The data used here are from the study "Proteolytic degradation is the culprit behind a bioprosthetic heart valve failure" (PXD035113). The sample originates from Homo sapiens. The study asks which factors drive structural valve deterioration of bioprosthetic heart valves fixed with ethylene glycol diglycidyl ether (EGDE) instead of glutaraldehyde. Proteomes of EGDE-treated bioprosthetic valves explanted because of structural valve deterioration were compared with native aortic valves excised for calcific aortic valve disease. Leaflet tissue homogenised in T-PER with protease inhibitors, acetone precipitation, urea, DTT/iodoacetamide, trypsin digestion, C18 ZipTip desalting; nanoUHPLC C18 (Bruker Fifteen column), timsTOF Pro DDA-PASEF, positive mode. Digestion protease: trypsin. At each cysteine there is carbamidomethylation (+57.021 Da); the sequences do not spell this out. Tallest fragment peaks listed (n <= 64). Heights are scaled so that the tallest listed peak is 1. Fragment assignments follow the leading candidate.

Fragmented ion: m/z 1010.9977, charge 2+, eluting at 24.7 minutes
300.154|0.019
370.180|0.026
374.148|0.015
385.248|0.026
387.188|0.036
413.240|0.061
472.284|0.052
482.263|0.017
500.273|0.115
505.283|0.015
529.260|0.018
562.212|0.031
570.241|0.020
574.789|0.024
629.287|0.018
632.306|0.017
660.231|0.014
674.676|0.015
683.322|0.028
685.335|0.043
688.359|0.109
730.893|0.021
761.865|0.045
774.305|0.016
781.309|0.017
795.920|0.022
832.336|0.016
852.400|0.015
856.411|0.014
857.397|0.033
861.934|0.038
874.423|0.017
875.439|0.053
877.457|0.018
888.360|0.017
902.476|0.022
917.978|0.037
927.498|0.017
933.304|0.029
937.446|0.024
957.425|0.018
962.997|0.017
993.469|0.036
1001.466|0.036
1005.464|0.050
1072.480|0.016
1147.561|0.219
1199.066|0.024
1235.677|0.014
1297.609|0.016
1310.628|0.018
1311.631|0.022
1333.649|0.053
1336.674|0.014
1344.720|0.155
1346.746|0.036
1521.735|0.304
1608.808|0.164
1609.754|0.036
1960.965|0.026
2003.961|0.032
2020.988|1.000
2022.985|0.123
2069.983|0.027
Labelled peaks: y6 = 688.359; y10 = 1147.561; y11 = 1310.628; y13 = 1521.735; y16++ = 917.978; b3 = 300.154; b4 = 413.240; b5 = 500.273; b8 = 874.423; b12 = 1333.649; b5-H2O = 482.263; b8-H2O = 856.411; b8-NH3 = 857.397; a4 = 385.248; precursor = 2020.988; y11 iso1 = 1311.631
First choice: GEILSPNYPQAYPSEVEK
Estimated probability: 90%
Alternative assignments: -
Formula: C91H137N21O31; Theoretical neutral mass: 2019.9789 Da; Mass error: +0.9 ppm; Explained intensity: 57%; Cleavages seen: 7 of 17; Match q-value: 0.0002; From protein: Complement C1s subcomponent (C1S, P09871); Order taken from the database: G1-E2, P6-N7, P9-Y12, P13-K18